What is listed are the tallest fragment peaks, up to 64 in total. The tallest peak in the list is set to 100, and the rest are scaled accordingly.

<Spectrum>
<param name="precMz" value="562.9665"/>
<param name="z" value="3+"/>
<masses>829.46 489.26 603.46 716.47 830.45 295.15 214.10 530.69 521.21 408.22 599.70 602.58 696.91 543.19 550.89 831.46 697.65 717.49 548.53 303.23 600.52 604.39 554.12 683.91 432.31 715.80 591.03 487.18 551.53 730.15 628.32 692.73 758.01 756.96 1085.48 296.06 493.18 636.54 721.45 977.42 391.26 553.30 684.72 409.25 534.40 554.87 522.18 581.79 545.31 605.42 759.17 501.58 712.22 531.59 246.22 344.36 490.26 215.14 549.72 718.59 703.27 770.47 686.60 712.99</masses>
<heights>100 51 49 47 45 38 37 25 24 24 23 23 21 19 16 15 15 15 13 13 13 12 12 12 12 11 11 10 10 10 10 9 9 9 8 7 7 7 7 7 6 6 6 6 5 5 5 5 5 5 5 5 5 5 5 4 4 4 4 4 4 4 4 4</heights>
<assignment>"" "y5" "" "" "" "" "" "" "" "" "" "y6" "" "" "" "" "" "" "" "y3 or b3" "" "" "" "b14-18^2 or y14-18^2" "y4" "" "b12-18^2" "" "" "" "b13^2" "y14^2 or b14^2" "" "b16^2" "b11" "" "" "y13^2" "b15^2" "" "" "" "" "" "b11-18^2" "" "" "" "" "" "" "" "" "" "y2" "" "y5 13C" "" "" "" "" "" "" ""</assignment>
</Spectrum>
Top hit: NSTLAPLGSMLIGEGAR
Posterior probability: 0.99
PTMs: none; Monoisotopic mass: 1685.8771 Da; Intensity explained: 20%; Neutral mass: 1685.878 Da; Residues the ladder does not order: N1-L4, A5-L11, E14-G15

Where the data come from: Organisms in this study: Bathymodiolus thermophilus and Bathymodiolus azoricus. Digested with trypsin. Fragment tolerance: 0.5 m/z.